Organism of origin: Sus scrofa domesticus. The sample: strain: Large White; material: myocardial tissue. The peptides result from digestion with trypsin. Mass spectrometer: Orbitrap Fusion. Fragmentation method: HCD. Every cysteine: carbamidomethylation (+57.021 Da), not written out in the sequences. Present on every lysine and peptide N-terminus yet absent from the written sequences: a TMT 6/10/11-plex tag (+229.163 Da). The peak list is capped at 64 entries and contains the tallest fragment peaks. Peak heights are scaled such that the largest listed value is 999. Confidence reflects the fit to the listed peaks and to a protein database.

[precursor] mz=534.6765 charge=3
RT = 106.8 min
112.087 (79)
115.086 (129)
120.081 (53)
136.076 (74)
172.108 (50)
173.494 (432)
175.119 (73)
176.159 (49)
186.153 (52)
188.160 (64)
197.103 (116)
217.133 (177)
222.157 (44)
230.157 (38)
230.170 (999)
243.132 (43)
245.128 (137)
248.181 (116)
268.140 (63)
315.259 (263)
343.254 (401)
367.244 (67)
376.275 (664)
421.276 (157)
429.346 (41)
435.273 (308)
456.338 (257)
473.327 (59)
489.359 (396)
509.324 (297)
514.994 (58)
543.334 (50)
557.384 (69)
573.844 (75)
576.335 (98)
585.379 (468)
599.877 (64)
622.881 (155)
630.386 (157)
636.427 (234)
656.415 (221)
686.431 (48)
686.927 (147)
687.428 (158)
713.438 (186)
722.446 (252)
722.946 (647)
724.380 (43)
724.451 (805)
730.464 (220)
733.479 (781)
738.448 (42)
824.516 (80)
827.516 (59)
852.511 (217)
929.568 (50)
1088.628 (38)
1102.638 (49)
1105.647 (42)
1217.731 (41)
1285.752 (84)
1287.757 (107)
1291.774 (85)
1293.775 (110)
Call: LLEAGRPFIK
Certainty: very strong
Could also be: n/a
Modifications: only the fixed ones
Theoretical neutral mass: 1601.0070 Da
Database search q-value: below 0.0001
Annotated peaks:
ion	m/z
whole tag	230.170
y(4)	733.479
y(1)	376.275
b(3)	585.379
b(1)	343.254
y(2)	489.359
b(6)++	435.273
y(7)++	509.324
a(1)	315.259
b(2)	456.338
y(3)	636.427
b(4)	656.415
b(6)-NH3	852.511
b(5)	713.438
PF-CO internal	217.133
y(9)++	630.386
PF internal	245.128
Imm-R-NH3	112.087
y(8)++	573.844
a(3)	557.384
y(4)++	367.244
Imm-F	120.081
y(6)-NH3	929.568
LE internal	243.132